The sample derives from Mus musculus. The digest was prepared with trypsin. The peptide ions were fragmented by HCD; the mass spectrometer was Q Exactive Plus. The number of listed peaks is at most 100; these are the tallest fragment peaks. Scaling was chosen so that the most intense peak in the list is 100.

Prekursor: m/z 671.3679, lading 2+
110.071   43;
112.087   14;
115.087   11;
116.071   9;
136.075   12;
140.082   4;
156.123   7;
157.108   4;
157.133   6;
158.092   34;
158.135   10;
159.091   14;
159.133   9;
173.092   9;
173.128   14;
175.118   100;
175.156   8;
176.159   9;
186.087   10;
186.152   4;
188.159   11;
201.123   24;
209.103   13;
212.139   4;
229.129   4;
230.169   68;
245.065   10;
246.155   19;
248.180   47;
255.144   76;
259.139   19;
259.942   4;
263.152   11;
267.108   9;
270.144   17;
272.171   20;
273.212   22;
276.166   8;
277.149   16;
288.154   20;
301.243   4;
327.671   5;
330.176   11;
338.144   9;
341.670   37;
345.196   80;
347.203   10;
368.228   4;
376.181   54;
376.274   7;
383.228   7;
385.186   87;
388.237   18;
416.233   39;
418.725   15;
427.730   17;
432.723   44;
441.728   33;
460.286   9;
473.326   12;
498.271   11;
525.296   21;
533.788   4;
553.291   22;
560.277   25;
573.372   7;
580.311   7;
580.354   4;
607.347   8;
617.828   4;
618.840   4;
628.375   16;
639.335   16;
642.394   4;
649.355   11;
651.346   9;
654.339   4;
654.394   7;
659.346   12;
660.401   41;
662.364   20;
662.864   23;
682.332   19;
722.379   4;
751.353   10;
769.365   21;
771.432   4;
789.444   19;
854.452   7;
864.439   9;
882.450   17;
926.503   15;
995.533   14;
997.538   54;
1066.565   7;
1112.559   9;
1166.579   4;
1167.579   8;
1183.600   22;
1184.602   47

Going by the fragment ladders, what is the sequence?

The precursor appears at m/z 671.3679 with charge 2+; its neutral mass is 1340.721 Da.

y ions in order from the C-terminus, measured from water plus a proton (19.018):
y1 175.118: +156.100 = R
y2 276.166: +101.048 = T
y3 347.203: +71.037 = A
y4 460.286: +113.083 = L/I
y5 573.372: +113.086 = L/I
y6 660.401: +87.029 = S
y7 789.444: +129.043 = perhaps E
y8 926.503: +137.059 = H
y9 997.538: +71.035 = A
Gap from the last y ion to MH+: 344.19 = D with the terminal +229.16

b series, N-terminal end first, starting from the mass of a proton (1.007):
b1 345.196: +344.189 = D with the terminal +229.16
b2 416.233: +71.037 = A
b3 553.291: +137.058 = H
b4 682.332: +129.041 = perhaps E
b5 769.365: +87.033 = S
b6 882.450: +113.085 = L/I
b7 995.533: +113.083 = L/I
b8 1066.565: +71.032 = A
Gap between the last b ion and the whole peptide (MH+, less water): 257.15 = a gap, perhaps R + T

What the steps support is (tmt)-DAH[129.041 Da]SLLATR; they leave the rest open. Mass does not tell L from I, so L stands for either.

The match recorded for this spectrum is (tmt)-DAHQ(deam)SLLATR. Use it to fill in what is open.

Gap 129.041 -> Q(deam) (129.043)
Total: 1340.725 Da calculated, 1340.721 Da from the precursor.

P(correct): 0.99
Fragment annotation:
Imm-H 110.071
Imm-R-NH3 112.087
y(1)-H2O+ 157.108
y(1)-NH3+ 158.092
AT internal 173.092
SL-CO internal 173.128
y(1)+ 175.118
SL internal 201.123
AH internal 209.103
whole tag 230.169
y(2)-NH3+ 259.139
HQ(deam) internal 267.108
y(2)+ 276.166
y(3)-NH3+ 330.176
AHQ(deam) internal 338.144
b(1)+ 345.196
y(3)+ 347.203
b(5)-H2O++ 376.181
b(5)++ 385.186
a(2)+ 388.237
b(2)+ 416.233
b(6)-H2O++ 432.723
b(6)++ 441.728
y(4)+ 460.286
b(7)++ 498.271
a(3)+ 525.296
b(8)++ 533.788
b(3)+ 553.291
y(5)+ 573.372
y(6)-H2O+ 642.394
a(4)+ 654.339
y(6)+ 660.401
prec-H2O++ 662.364
prec-H2O++ M+1 662.864
b(4)+ 682.332
b(5)-H2O+ 751.353
b(5)+ 769.365
y(7)-H2O+ 771.432
y(7)+ 789.444
a(6)+ 854.452
b(6)-H2O+ 864.439
b(6)+ 882.450
y(8)+ 926.503
b(7)+ 995.533
y(9)+ 997.538
b(8)+ 1066.565